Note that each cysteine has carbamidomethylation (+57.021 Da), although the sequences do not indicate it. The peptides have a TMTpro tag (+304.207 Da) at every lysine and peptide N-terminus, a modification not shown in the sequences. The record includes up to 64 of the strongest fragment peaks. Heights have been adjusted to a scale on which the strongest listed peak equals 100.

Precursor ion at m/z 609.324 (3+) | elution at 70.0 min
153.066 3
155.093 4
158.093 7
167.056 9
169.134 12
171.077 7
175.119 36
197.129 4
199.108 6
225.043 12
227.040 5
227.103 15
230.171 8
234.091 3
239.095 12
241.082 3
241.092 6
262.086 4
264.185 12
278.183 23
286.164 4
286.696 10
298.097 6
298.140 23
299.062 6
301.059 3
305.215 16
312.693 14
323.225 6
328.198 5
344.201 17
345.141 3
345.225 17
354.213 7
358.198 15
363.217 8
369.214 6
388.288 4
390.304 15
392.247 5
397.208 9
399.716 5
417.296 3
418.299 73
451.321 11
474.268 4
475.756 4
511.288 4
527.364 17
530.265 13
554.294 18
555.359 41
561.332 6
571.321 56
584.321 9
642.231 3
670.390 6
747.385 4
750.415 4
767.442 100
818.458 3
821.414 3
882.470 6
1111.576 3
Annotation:
mz,ion
175.119,y1 +R
345.225,y3 +AV
474.268,y4 +E
571.321,y5 +P
286.164,y5++
670.390,y6 +V
767.442,y7 +P
882.470,y8 +D
1111.576,y10 +TQ
418.299,b1 +L
555.359,b2 +H
278.183,b2++
358.198,b3++ +C
530.265,b6++ +TQD
158.093,y1-NH3
328.198,y3-NH3
554.294,y5-NH3
750.415,y7-NH3
399.716,b4-H2O++
390.304,a1
527.364,a2
169.134,internal-PV-CO
197.129,internal-PV
199.108,internal-PE-CO
227.103,internal-PE
234.091,internal-CT-CO
262.086,internal-CT
298.097,internal-HC
298.140,internal-PEA
345.141,internal-TQD
397.208,internal-VPEA
305.215,whole tag
Interpretation: LHCTQDPVPEAVR, 99%
Formula: C72[13C]7H129N21[15N]2O24S; Calculated mass: 1824.9477 Da; Explained intensity: 72%; Cleavages seen: 10 of 12; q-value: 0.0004; Source protein: COMM domain containing 7 (Commd7, A0ABK0LV51); Location: 71-83; Precursor neutral mass: 1824.950 Da

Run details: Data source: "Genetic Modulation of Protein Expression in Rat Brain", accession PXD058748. The sample was prepared from Rattus norvegicus. Experimental condition: material: whole brain. Peptides were generated by digestion with trypsin. MS2 spectra: HCD, acquired on Orbitrap Fusion.